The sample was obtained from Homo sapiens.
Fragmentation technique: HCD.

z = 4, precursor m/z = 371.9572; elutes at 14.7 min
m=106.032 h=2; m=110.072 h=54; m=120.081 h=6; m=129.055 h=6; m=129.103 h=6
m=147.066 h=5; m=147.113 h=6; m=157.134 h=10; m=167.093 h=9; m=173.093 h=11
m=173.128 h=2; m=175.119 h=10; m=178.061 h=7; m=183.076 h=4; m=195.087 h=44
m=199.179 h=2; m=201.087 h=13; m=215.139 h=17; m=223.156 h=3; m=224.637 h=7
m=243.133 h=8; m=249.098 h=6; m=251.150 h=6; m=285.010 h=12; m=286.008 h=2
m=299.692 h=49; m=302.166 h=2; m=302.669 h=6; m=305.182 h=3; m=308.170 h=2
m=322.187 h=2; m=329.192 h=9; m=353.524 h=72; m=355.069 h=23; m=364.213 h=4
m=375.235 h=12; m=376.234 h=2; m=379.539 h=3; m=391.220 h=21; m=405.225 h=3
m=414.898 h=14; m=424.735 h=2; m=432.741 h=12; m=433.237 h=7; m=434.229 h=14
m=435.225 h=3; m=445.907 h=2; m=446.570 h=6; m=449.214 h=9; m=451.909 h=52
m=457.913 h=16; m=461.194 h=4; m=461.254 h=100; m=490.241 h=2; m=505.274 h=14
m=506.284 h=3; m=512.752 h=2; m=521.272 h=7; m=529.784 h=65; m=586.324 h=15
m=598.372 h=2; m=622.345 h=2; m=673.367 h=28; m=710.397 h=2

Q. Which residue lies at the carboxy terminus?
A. Arginine (R).

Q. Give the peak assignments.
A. y1 +R (175.12); y3 +PG (329.19); y5 +LR (598.37); y5^2 (299.69); y6^2 +E (364.21); y7^2 +H (432.74); y8^2 +G (461.25); y9^2 +H (529.78); y9^3 (353.52); y10^2 +L (586.32); y10^3 (391.22); y11^3 +A (414.90); y12^3 +E (457.91); b2 +IE (243.13); y6-NH3 (710.40); y9-NH3^2 (521.27); b6-H2O^2 (302.17); a2 (215.14); internal-HG-CO (167.09); internal-EA-CO (173.09); internal-EA-H2O (183.08); internal-HG (195.09); internal-EA (201.09); internal-LH-CO (223.16); internal-LH (251.15); internal-LHG (308.17); internal-ALH (322.19); immonium H (110.07)

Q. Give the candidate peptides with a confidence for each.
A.
1. IEALHGHELRPGR 0.99

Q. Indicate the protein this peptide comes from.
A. RNA-binding protein 14 (RBM14, Q96PK6), residues 52 to 64.

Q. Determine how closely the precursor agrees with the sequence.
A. With a calculated m/z of 371.9575, the error comes to -0.7 ppm.